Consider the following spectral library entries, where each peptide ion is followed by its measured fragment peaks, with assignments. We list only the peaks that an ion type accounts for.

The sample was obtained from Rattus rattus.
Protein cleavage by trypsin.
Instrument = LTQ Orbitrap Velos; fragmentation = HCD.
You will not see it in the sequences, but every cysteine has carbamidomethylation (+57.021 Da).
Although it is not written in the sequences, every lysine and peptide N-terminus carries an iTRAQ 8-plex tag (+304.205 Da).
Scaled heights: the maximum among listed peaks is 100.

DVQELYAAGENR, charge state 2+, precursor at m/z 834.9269
112.087 4 imm R-NH3
136.076 8 imm Y
158.092 7 y1-NH3
175.119 21 y1
187.071 3 GE internal
258.108 5 QE internal
272.136 12 y2-NH3
289.162 26 y2
419.233 3 LYAA internal
420.236 100 b1
458.199 4 y4-NH3
475.226 7 y4
491.310 8 a2
519.305 17 b2
529.236 3 y5-NH3
546.263 9 y5
600.273 3 y6-NH3
617.301 13 y6
619.368 3 a3
647.363 15 b3
748.417 5 a4
776.407 25 b4
780.363 14 y7
826.416 5 prec-NH3^2+
889.493 16 b5
893.447 17 y8
1022.491 11 y9
1052.553 6 b6
1123.591 4 b7
1132.543 4 y10-H2O
1133.526 6 y10-NH3
1150.550 16 y10
1249.618 20 y11
How sure: very strong, 99%